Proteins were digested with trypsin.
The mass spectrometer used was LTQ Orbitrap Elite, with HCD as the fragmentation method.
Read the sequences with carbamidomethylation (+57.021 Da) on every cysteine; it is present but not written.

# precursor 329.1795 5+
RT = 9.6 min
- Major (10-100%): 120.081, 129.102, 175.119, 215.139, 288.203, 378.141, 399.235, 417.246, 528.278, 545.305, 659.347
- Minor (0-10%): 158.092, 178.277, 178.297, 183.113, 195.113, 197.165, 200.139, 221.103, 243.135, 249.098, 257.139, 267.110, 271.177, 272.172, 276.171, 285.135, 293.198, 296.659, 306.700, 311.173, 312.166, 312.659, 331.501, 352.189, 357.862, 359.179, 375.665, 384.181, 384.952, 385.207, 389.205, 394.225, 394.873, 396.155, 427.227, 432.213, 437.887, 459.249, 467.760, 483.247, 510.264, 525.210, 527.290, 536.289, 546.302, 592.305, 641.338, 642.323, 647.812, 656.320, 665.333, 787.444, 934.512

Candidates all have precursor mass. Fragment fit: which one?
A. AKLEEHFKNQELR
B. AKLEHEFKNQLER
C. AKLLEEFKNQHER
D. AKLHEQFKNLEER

The answer is A.

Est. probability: 98%
Assigned peaks:
- 175.12: y1 +R
- 288.20: y2 +L
- 417.25: y3 +E
- 545.31: y4 +Q
- 659.35: y5 +N
- 787.44: y6 +K
- 394.23: y6++
- 934.51: y7 +F
- 467.76: y7++
- 536.29: y8++ +H
- 357.86: y8+++
- 665.33: y10++ +EE
- 200.14: b2 +AK
- 158.09: y1-NH3
- 271.18: y2-NH3
- 399.24: y3-H2O
- 527.29: y4-H2O
- 528.28: y4-NH3
- 641.34: y5-H2O
- 642.32: y5-NH3
- 459.25: y7-NH3++
- 183.11: b2-NH3
- 215.14: LE-CO internal
- 243.14: LE internal
- 249.10: EH-H2O internal
- 257.14: HF-CO internal
- 267.11: EH internal
- 276.17: FK internal
- 285.14: HF internal
- 378.14: EEH-H2O internal
- 396.16: EEH internal
- 120.08: imm. F